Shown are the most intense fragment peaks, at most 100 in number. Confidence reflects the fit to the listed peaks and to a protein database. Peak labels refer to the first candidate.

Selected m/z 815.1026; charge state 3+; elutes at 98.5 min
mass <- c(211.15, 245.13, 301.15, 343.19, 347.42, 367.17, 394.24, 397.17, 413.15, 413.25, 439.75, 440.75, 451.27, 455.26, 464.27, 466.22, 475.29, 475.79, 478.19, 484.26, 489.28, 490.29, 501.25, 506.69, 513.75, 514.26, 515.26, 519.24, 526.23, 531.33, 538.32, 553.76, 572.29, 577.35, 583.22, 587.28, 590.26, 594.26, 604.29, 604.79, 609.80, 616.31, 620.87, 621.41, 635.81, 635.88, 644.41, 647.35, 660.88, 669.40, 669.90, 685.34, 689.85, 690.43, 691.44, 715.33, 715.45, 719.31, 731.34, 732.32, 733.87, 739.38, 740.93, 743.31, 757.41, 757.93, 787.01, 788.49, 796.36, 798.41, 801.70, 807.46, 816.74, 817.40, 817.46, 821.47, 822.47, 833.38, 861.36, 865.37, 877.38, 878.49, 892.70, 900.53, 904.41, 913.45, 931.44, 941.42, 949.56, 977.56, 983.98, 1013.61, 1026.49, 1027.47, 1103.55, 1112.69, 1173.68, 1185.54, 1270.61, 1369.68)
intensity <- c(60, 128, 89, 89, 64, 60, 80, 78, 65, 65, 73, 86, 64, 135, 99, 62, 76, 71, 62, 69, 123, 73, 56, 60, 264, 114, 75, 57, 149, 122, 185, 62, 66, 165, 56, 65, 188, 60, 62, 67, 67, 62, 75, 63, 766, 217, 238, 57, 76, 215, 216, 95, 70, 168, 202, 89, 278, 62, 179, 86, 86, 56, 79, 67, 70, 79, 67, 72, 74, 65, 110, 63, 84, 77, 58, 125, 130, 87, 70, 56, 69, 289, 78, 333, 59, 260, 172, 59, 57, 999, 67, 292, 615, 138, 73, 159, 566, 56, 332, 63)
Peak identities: 977.56 is b(10), 635.81 is y(11)++, 1026.49 is y(9), 1173.68 is b(12), 1270.61 is y(11), 878.49 is b(9), 513.75 is y(9)++, 635.88 is b(13)++, 590.26 is y(5), 690.43 is b(7), 577.35 is b(6), 455.26 is int. PFPI, 822.47 is b(8) isotope, 245.13 is int. LM, 821.47 is b(8), 489.28 is b(10)++, 464.27 is b(5), 685.34 is y(12)++, 733.87 is y(13)++, 757.93 is b(15)++, 439.75 is b(9)++, 587.28 is y(10)++, 1369.68 is y(12), 211.15 is int. PI, 949.56 is a(10)
Possible identities: {"AVVHGILMGVPVPFPIPEPDGC(+71.04)K": "very strong"}
Formula: C113H179N27O29S2; Monoisotopic mass: 2442.2803 Da; Mass error: +2.3 ppm; Matched intensity: 44%; Bonds covered: 12 of 22; Precursor neutral mass: 2442.286 Da

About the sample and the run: The sample under study is from Homo sapiens. Recorded for this sample: material: cerebral cortex; clinical group: Alzheimer disease; extract: sarkosyl-insoluble fraction. The digest was prepared with trypsin. The instrument used was timsTOF Pro.